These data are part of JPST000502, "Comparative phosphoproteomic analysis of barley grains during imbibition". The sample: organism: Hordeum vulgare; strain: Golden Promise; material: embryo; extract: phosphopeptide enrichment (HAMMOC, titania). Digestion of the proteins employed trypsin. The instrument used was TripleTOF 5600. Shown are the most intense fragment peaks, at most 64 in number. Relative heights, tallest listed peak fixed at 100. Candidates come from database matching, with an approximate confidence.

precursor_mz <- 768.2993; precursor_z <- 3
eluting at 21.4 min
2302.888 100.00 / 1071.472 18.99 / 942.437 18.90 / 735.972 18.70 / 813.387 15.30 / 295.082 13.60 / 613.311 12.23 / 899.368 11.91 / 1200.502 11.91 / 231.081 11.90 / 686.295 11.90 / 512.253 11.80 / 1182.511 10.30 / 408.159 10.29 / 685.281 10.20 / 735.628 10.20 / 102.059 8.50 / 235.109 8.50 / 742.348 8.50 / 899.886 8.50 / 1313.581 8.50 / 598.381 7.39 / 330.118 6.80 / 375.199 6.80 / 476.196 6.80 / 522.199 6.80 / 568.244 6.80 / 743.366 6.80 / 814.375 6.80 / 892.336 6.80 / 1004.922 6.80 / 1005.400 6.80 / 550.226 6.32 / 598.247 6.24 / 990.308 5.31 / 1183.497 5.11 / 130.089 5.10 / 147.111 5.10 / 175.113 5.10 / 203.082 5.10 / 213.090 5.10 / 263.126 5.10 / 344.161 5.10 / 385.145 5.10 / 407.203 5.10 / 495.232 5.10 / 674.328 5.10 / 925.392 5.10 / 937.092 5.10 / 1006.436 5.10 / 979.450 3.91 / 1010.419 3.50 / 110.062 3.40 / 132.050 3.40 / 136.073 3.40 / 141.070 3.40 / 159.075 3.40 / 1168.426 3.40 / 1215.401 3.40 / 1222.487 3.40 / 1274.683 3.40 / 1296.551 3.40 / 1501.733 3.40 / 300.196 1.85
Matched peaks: 231.081 b2-CH4SO; 295.082 b2; 375.199 y3; 407.203 y7 2+; 408.159 b3; 495.232 y4-NH3; 512.253 y4; 522.199 b4; 613.311 y5; 735.628 precursor-H3PO4 3+; 742.348 y6; 813.387 y7; 899.368 y16-H3PO4 2+; 925.392 y8-NH3; 942.437 y8; 990.308 b8; 1004.922 y17 2+; 1005.400 b9-H3PO4; 1071.472 y9; 1168.426 b10-CH4SO; 1182.511 y10-H2O; 1183.497 y10-NH3; 1200.502 y10; 1215.401 b10-NH3; 1296.551 y11-NH3; 1313.581 y11; 2302.888 precursor
Sequence: M(ox)M(ox)LNS(ph)DGELEEEAETHAER
How sure: 99%
PTMs: oxidation on M1, oxidation on M2 and phosphorylation on S5 | Calculated monoisotopic mass: 2301.8767 Da | Mass error: -0.3 ppm | Backbone bonds with an ion: 12 of 18 | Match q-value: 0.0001 | Residues the ladder does not order: S5-E8, A17-R19